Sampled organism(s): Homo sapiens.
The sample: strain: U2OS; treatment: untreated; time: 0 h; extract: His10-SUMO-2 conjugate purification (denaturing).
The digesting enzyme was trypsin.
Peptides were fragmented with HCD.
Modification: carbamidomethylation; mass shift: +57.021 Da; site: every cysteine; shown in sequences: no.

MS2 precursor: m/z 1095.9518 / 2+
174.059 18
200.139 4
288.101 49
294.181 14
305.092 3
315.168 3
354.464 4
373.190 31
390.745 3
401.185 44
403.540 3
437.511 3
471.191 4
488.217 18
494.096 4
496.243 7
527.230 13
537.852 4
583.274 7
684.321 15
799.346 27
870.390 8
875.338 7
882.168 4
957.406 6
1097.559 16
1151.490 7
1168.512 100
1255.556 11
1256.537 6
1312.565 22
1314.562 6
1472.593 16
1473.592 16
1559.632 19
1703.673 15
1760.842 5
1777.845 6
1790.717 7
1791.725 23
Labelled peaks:
294.181 y2 +FK
496.243 y4 +SD
583.274 y5 +S
684.321 y6 +T
799.346 y7 +D
870.390 y8 +A
957.406 y9 +S
1168.512 y11 +PN
1255.556 y12 +S
1312.565 y13 +G
1472.593 y14 +C
1559.632 y15 +S
1703.673 y17 +GS
1790.717 y18 +S
174.059 b1 +[+42.0106]-M
288.101 b2 +N
401.185 b3 +I
488.217 b4 +S
1151.490 y11-NH3
471.191 b4-NH3
527.230 b5-H2O
373.190 a3
305.092 SCG internal
315.168 NIS internal
1473.592 y14 isotope
Candidate peptides:
1. [+42.0106]-MNISGSSCGSPNSADTSSDFK: 99%
Modifications: acetylation on the N-terminus; Elemental formula: C86H135N25O38S2; Monoisotopic mass: 2189.8841 Da; Backbone bonds with an ion: 16 of 20; Taxon: Homo sapiens; Measured neutral mass: 2189.889 Da